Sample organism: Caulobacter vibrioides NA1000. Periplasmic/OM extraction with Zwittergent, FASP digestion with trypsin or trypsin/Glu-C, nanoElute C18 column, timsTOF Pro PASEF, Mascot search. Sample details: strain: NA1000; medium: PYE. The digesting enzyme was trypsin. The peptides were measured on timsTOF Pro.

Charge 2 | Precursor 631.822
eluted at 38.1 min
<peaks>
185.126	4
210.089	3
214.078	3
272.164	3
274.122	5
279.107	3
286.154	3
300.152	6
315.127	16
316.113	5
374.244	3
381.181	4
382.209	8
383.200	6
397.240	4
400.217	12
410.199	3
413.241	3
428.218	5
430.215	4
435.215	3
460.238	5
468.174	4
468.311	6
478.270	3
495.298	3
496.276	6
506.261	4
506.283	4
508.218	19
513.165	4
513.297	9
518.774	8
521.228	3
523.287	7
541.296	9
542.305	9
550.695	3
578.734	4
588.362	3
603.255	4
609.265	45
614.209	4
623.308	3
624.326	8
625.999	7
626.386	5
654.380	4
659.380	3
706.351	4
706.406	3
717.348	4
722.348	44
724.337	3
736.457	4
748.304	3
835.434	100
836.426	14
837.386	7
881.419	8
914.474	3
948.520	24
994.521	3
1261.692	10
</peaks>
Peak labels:
| m/z | ion |
|---|---|
| 835.434 | y7 |
| 609.265 | y5 |
| 722.348 | y6 |
| 948.520 | y8 |
| 508.218 | y4 |
| 315.127 | b4 |
| 400.217 | a5 |
| 541.296 | b6 |
| 523.287 | b6-H2O |
| 428.218 | b5 |
| 626.386 | a7 |
| 654.380 | b7 |
| 413.241 | internal-GEIL |
| 623.308 | p-NH3²⁺ |
| 410.199 | b5-H2O |
Peptide call: GAGEILLTSMDR - 90%
Chemical formula: C52H91N15O19S; Explained intensity: 56%; Bonds covered: 5 of 11; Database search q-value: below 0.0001; Protein: Imidazole glycerol phosphate synthase subunit HisF (hisF, B8GW15); Location: 166-177; Protein's organism: Caulobacter vibrioides; Stretches of unproven order: G1-E4, S9-R12